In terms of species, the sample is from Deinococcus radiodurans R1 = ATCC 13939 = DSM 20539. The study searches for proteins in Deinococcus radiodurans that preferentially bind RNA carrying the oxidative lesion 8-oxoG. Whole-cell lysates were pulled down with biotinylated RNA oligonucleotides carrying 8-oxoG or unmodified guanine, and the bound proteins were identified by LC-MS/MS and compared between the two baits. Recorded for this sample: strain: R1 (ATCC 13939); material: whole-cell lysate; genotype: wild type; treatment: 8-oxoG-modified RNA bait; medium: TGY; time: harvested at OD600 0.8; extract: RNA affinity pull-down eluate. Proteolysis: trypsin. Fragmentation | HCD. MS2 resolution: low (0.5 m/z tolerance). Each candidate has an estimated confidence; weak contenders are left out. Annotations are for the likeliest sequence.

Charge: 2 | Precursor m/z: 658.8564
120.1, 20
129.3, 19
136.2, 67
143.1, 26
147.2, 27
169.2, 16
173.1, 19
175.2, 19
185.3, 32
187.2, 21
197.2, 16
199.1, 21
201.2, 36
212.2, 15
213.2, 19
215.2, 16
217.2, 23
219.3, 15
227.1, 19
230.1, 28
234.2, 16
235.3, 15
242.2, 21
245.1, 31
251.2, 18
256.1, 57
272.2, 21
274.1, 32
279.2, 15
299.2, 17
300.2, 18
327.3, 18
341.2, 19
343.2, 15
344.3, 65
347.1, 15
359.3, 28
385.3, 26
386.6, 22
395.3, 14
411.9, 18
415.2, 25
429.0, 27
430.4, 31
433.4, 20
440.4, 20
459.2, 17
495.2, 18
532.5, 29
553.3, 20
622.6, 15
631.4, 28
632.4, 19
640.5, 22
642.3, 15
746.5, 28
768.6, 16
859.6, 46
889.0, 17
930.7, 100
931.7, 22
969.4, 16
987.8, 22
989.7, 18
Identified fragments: 930.7 is y9+, 256.1 is b3-H2O+, 859.6 is y8+, 201.2 is y2-NH3+, 274.1 is b3+, 430.4 is y8++ or a5+, 532.5 is y5+, 359.3 is a4+, 631.4 is y6+, 746.5 is y7+, 147.2 is y1+, 217.2 is b2+, 931.7 is y9+ 13C, 199.1 is b2-H2O+, 433.4 is y4+, 553.3 is b6-H2O+, 440.4 is b5-H2O+, 129.3 is y1-H2O+
Peptide matches:
- DTGIALDVVQSAK, probability 99%
Error: -0.1 ppm | Intensity explained: 37% | Source protein: 3-hydroxyisobutyrate dehydrogenase (DR_0499, Q9RX16) | Protein positions: 256-268 | Protein's organism: Deinococcus radiodurans | Neutral mass: 1315.698 Da